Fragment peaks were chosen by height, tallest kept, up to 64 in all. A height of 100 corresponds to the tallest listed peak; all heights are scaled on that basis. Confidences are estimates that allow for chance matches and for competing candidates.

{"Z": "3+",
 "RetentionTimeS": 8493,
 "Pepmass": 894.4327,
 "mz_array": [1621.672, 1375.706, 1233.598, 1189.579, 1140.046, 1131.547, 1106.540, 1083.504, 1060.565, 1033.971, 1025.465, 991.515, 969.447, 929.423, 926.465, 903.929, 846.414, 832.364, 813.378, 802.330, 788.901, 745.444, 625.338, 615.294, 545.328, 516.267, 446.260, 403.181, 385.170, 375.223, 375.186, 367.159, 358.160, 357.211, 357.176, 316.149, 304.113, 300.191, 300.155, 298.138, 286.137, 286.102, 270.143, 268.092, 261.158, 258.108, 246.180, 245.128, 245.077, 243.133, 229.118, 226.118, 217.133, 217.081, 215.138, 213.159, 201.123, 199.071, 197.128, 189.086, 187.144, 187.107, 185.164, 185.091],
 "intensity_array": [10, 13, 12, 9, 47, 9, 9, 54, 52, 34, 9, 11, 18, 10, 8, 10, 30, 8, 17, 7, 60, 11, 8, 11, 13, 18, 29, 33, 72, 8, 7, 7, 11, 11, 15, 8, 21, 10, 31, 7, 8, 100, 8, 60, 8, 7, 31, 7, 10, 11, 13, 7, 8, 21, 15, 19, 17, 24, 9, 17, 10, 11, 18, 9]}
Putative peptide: DTSVIVEMDN[Deamidated]SRNLDMDSIVAEVK, probability 85%; DTSVIVEMDNSRN[Deamidated]LDMDSIVAEVK, probability 5%
The site of the modification is ambiguous.
Mods: deamidation on N10
Molecular formula: C110H185N29O44S2
Theoretical neutral mass: 2680.2572 Da
Mass error: +7.1 ppm
Share of listed intensity explained: 69%
Bonds covered: 16 of 23
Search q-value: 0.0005
Observed mass: 2680.276 Da
Order not shown by the fragments: D1-T2, S11-L14, M16-D17, S18-I19, V23-K24
Annotated peaks (best match): 185.164 is int. VI-CO, 187.107 is int. SV, 189.086 is a2, 199.071 is b2-H2O, 201.123 is int. SI, 213.159 is int. VI, 217.081 is b2, 229.118 is int. VE, 246.180 is y2, 286.102 is b3-H2O, 298.138 is int. DSI-H2O, 300.155 is int. VAE, 300.191 is int. SVI, 304.113 is b3, 316.149 is int. DSI, 357.211 is y3-H2O, 375.186 is a4, 375.223 is y3, 385.170 is b4-H2O, 403.181 is b4, 446.260 is y4, 516.267 is b5, 545.328 is y5, 745.444 is y7, 788.901 is y14++, 846.414 is y15++, 903.929 is y16++, 969.447 is y17++, 991.515 is y9, 1025.465 is y18-NH3++, 1033.971 is y18++, 1083.504 is y19++, 1106.540 is y10, 1140.046 is y20++, 1189.579 is y21++

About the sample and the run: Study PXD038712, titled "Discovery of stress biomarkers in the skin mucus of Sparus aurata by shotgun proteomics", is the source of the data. The material is from Sparus aurata. Conditions of this sample: material: skin mucus; treatment: hypoxia. The peptides result from digestion with trypsin. Data acquired on Q Exactive.